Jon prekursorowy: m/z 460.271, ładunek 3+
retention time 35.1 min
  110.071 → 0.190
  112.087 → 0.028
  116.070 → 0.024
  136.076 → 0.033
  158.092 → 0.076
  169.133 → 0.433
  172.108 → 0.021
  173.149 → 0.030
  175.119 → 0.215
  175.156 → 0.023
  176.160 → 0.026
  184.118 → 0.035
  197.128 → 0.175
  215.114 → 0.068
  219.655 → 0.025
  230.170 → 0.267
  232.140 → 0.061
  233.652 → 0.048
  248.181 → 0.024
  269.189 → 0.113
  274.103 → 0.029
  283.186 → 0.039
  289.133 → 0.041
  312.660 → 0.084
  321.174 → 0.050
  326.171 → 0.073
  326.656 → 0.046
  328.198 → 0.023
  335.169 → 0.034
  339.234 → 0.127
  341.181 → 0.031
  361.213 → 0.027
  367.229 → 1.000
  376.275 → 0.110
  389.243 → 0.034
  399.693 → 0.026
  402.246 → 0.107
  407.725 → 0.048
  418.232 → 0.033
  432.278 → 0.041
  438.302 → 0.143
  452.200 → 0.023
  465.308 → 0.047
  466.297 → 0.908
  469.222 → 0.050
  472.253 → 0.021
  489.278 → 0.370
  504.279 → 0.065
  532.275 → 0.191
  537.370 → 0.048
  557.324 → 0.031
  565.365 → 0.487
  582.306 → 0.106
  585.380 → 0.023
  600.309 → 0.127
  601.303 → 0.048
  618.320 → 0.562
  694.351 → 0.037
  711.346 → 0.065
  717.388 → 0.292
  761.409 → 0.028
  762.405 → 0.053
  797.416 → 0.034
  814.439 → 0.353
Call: (tmt)-HVVPVESGLGR
Confidence: 99%
PTMs: a TMT 6/10/11-plex tag on the N-terminus
Formula: C58[13C]4H104N17[15N]O17
Theoretical neutral mass: 1377.7931 Da
Intensity explained: 80%
Backbone bonds with an ion: 9 of 10
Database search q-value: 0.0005
Stretches of unproven order: G8-L9
Annotated peaks: {"imm. H": 110.071, "imm. R-NH3": 112.087, "y1-NH3": 158.092, "int(VP-CO)": 169.133, "y1": 175.119, "b1++": 184.118, "int(VP)": 197.128, "y2-NH3": 215.114, "whole tag": 230.170, "y2": 232.140, "b2++": 233.652, "int(ESG)": 274.103, "b3++": 283.186, "int(PVE)": 326.171, "y3-NH3": 328.198, "a1": 339.234, "b1": 367.229, "y4": 402.246, "y8++": 407.725, "a2": 438.302, "b2": 466.297, "y5-NH3": 472.253, "y5": 489.278, "a3": 537.370, "b3": 565.365, "y6-H2O": 600.309, "y6": 618.320, "y7": 717.388, "y8-NH3": 797.416, "y8": 814.439}

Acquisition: Species in the dataset: Homo sapiens and Mus musculus. Sample details: method: TMT isobaric labelling, high pH reversed-phase fractionation, nanoLC-MS/MS DDA; fraction: fraction 10. Protease: trypsin. Fragmentation type: HCD.